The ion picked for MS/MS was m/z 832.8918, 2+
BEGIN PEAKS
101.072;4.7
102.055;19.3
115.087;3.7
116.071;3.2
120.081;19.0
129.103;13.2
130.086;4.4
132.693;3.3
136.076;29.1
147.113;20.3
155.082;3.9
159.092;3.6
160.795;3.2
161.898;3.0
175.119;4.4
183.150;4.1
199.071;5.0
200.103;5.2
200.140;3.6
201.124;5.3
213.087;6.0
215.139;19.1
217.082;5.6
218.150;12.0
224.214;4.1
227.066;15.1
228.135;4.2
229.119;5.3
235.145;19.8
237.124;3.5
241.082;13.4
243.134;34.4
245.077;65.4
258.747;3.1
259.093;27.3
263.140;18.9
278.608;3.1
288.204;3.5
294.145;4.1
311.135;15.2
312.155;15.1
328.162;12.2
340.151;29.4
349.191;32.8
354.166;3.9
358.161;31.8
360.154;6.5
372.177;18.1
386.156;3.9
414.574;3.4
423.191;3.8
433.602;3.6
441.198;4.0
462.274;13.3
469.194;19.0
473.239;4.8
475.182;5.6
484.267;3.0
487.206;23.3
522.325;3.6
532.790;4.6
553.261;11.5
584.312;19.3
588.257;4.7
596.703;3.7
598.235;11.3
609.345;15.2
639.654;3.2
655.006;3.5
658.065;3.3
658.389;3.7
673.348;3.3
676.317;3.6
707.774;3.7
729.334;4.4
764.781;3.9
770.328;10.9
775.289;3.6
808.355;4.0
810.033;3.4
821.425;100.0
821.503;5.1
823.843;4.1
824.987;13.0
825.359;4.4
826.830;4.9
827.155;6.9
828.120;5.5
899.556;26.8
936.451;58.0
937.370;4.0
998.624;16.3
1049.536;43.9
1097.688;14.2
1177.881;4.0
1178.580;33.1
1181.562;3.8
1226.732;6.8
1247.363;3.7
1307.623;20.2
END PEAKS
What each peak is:
147.113,y1 +K
218.150,y2 +A
349.191,y3 +M
462.274,y4 +I
609.345,y5 +F
821.425,y7 +PD
936.451,y8 +D
1049.536,y9 +L
1178.580,y10 +E
1307.623,y11 +E
245.077,b2 +ED
358.161,b3 +L
487.206,b4 +E
729.334,b6 +EL
129.103,y1-H2O
130.086,y1-NH3
200.140,y2-H2O
201.124,y2-NH3
227.066,b2-H2O
340.151,b3-H2O
469.194,b4-H2O
598.235,b5-H2O
102.055,a1
217.082,a2
213.087,int(DP)
215.139,int(LE-CO)
229.119,int(DL)
241.082,int(EE-H2O)
243.134,int(LE)
259.093,int(EE)
354.166,int(LEE-H2O)
360.154,int(PDF)
372.177,int(LEE)
441.198,int(LDPD)
473.239,int(PDFI)
475.182,int(DPDF)
120.081,F immonium
Best match: EDLEELDPDFIMAK, probability 99%
Theoretical neutral mass: 1663.7651 Da | Precursor error: +2.4 ppm | Share of listed intensity explained: 64% | Observed mass: 1663.769 Da

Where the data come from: This sample is of Homo sapiens origin. Sample conditions: strain: K562; material: cytoplasmic fraction; extract: total protein; method: nanoLC-MS/MS Q Exactive Plus, data-dependent. Fragmentation | HCD.